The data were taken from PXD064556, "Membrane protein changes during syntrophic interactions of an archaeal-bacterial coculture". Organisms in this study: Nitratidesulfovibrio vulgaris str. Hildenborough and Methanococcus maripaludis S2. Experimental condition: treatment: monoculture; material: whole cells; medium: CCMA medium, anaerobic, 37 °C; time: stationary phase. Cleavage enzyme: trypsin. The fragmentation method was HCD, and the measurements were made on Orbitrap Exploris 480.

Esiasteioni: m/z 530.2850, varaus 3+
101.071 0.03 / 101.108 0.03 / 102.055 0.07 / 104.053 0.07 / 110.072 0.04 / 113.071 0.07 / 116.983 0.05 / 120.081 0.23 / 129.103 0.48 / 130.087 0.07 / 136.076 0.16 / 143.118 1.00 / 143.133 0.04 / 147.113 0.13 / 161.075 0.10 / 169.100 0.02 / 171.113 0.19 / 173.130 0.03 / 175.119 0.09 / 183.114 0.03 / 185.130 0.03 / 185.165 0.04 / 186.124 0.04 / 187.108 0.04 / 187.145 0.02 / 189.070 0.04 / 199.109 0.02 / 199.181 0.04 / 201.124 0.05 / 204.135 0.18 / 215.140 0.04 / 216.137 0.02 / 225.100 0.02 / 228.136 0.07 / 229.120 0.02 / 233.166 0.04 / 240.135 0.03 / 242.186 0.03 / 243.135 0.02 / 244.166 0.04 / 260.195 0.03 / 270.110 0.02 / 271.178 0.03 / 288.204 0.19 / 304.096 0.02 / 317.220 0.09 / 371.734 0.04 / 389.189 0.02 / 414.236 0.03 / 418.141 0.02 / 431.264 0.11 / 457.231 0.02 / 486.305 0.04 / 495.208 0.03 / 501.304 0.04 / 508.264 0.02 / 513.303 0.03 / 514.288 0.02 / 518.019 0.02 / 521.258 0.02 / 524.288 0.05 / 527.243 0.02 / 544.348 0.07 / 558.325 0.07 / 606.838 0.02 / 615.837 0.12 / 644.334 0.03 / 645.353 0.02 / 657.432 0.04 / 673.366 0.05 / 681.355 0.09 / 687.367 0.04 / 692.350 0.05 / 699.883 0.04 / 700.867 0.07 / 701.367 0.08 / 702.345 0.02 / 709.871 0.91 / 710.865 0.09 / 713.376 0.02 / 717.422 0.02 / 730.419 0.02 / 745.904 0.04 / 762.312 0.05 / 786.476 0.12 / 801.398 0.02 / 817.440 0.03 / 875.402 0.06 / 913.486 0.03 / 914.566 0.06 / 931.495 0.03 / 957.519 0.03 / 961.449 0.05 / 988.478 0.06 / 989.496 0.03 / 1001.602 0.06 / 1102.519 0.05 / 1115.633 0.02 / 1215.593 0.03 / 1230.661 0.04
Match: GLGMDNSKELLNLGK (99%)
Modifications: none
Elemental formula: C67H117N19O23S
Monoisotopic mass: 1587.8290 Da
Precursor mass error: +2.6 ppm
Share of listed intensity explained: 64%
Bonds covered: 13 of 14
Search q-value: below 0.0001
Measured neutral mass: 1587.833 Da
Ion assignments:
m/z 143.12: a2+
m/z 709.87: y13++
m/z 129.10: y1-H2O+
m/z 171.11: b2+
m/z 204.14: y2+
m/z 147.11: y1+
m/z 786.48: y7+
m/z 615.84: y11++
m/z 431.26: y4+
m/z 161.08: int GM-CO
m/z 681.36: y12++
m/z 317.22: y3+
m/z 701.37: y13-NH3++
m/z 544.35: y5+
m/z 104.05: immonium M
m/z 228.14: b3+
m/z 700.87: y13-H2O++
m/z 102.06: immonium E
m/z 130.09: y1-NH3+
m/z 558.33: y10++
m/z 1001.60: y9+
m/z 914.57: y8+
m/z 524.29: parent-H2O+++
m/z 501.30: y9++
m/z 657.43: y6+
m/z 189.07: int GM
m/z 186.12: y2-H2O+
m/z 215.14: int EL-CO
m/z 187.11: y2-NH3+
m/z 1230.66: y11+
m/z 101.11: immonium K
m/z 414.24: y4-NH3+
m/z 1115.63: y10+
m/z 606.84: y11-H2O++
m/z 243.14: int EL
m/z 418.14: int GMDN
m/z 304.10: int GMD
m/z 216.14: y4++